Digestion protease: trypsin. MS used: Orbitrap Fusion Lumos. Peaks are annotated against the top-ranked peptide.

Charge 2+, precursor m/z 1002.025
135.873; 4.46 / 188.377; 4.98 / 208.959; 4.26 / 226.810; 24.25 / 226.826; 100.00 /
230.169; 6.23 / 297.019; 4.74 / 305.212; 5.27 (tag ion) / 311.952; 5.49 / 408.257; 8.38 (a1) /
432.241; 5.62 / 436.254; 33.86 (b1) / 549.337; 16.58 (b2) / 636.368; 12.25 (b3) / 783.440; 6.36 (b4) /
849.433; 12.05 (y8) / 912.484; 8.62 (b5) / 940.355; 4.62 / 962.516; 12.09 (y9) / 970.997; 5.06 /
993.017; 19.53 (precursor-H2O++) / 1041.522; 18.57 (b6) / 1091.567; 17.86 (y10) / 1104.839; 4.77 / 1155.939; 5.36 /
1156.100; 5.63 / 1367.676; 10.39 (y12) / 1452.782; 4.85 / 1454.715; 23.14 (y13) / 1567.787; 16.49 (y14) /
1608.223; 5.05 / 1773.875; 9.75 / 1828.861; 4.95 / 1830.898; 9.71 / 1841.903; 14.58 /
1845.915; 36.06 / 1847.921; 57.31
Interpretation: [+304.2071]-MLSFEEIGTSTLQSR
Probability: 0.99
Molecular formula: C80[13C]7H144N20[15N]2O29S
Matched intensity: 40%
Bonds covered: 7 of 14
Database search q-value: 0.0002
Measured neutral mass: 2002.035 Da
Stretches of unproven order: G8-R15